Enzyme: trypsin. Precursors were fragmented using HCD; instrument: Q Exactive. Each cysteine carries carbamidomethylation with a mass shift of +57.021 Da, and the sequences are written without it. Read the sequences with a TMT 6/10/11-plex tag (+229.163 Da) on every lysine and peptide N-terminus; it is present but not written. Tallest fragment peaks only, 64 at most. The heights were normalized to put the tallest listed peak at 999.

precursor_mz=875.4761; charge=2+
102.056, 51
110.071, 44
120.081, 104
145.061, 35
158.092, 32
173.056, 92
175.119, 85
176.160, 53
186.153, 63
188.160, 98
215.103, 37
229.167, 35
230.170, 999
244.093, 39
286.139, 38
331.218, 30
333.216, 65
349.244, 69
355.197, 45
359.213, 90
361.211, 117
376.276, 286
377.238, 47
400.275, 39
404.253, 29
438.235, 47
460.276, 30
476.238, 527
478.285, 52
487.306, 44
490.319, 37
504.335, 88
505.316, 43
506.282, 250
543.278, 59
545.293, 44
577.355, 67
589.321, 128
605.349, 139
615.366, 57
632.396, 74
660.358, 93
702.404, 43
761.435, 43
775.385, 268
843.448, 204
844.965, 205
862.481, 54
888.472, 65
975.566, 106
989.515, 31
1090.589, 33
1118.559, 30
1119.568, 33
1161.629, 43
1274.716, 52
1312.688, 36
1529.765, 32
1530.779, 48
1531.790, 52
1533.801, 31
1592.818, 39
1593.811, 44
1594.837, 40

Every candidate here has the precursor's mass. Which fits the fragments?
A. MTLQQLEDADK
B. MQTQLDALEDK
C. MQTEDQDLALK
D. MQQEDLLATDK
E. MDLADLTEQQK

Option E. Matches among the b and y ions: 2 for A, 2 for B, 2 for C, 2 for D and 17 for E.

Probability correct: 99%
Peak assignments: immonium E at 102.056, intact tag at 230.170, a1 at 333.216, b1 at 361.211, y1 at 376.276, b2 at 476.238, y2-NH3 at 487.306, y2 at 504.335, b3 at 589.321, y3-NH3 at 615.366, y3 at 632.396, b4 at 660.358, y4 at 761.435, b5 at 775.385, y5 at 862.481, b6 at 888.472, y6 at 975.566, b7 at 989.515, y7 at 1090.589, b8 at 1118.559, b8 M+1 at 1119.568, y8 at 1161.629, y9 at 1274.716